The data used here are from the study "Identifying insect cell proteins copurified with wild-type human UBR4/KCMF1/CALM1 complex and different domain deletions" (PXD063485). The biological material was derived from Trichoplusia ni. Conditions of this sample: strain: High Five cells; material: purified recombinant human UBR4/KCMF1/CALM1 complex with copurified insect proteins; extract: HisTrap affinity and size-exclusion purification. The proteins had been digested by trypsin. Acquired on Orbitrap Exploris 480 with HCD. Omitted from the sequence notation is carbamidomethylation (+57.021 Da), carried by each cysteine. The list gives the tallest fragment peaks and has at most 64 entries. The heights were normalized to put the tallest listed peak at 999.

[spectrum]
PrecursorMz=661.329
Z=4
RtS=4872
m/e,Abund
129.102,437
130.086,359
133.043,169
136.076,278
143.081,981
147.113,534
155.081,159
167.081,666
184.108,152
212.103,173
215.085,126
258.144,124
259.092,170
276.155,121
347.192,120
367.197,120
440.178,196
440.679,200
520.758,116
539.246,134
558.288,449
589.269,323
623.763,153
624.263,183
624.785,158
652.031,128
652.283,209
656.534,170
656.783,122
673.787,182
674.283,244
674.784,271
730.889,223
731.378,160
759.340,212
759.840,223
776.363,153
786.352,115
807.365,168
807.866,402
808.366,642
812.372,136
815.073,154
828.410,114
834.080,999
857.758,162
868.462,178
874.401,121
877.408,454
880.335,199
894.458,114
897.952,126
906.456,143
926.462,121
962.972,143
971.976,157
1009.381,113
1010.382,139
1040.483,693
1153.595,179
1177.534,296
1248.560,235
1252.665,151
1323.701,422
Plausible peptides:
1. AAGGGAARGILDGDLVAHYTSMPNAEK, probability 99%
Modifications: none
Formula: C112H180N34O38S
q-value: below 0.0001
Protein's organism: Trichoplusia ni
Stretches of unproven order: G4-L11, D12-V16, H18-Y19, S21-M22, P23-N24
Annotation:
834.080: y25 3+
143.081: b2
147.113: y1
877.408: y8
558.288: y5
129.102: y1-H2O
130.086: y1-NH3
589.269: y10 2+
1177.534: y10
136.076: immonium Y
1248.560: y11
759.340: y7-NH3
212.103: internal PN
857.758: y26 3+
624.785: y11 2+
815.073: y24 3+
776.363: y7
184.108: internal PN-CO
258.144: y2-H2O
276.155: y2
874.401: y16 2+
347.192: y3